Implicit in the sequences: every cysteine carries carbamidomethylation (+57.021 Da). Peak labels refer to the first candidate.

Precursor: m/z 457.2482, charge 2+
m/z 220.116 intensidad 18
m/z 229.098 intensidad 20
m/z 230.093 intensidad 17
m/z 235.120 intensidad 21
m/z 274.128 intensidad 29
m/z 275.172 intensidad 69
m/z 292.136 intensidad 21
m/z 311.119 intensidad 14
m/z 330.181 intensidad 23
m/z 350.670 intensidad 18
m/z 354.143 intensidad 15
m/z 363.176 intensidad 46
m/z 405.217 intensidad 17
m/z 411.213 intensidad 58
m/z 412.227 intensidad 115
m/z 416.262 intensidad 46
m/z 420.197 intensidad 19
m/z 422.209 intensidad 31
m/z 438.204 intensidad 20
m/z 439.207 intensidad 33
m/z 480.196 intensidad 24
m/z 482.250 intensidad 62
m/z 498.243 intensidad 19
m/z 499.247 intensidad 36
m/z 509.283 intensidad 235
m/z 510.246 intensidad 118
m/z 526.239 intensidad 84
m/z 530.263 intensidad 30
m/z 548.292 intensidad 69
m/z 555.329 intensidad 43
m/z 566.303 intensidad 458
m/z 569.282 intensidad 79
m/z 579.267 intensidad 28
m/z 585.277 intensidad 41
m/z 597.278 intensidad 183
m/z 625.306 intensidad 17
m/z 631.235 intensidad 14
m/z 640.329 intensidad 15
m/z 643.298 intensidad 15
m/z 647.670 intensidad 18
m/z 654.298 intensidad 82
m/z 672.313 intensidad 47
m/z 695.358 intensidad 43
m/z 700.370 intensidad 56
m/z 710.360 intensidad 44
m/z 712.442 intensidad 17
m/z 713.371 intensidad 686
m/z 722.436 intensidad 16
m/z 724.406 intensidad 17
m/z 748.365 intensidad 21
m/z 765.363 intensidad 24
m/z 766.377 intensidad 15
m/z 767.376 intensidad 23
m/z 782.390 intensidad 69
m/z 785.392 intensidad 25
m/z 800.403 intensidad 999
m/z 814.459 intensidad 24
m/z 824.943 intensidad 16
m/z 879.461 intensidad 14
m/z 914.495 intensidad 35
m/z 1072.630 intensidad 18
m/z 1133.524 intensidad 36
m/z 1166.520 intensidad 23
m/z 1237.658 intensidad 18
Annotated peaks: 275.172 y3 | 412.227 y4 | 509.283 y5 | 566.303 y6 | 713.371 y7 | 800.403 y8 | 710.360 b7 | 767.376 b8 | 782.390 y8-18 | 330.181 b3-18 | 235.120 internal PH | 363.176 internal GPHA | 439.207 internal FGPH
Proposed sequence: ISFGPHAGK [confident]
Mods: none | Formula: C42H64N12O11 | Matched intensity: 61% | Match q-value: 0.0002 | Neutral mass: 912.482 Da | Residues the ladder does not order: none

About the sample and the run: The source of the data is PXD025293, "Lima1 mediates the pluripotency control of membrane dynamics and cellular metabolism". Origin (species): Mus musculus. The sample: treatment: proximity-dependent biotinylation of Lima1 interactors; extract: anti-biotin antibody enrichment of biotinylated peptides. The proteins underwent trypsin digestion. For these measurements the instrument was timsTOF Pro. Processing: isotope clusters collapsed and converted to charge 1; other peaks left as measured.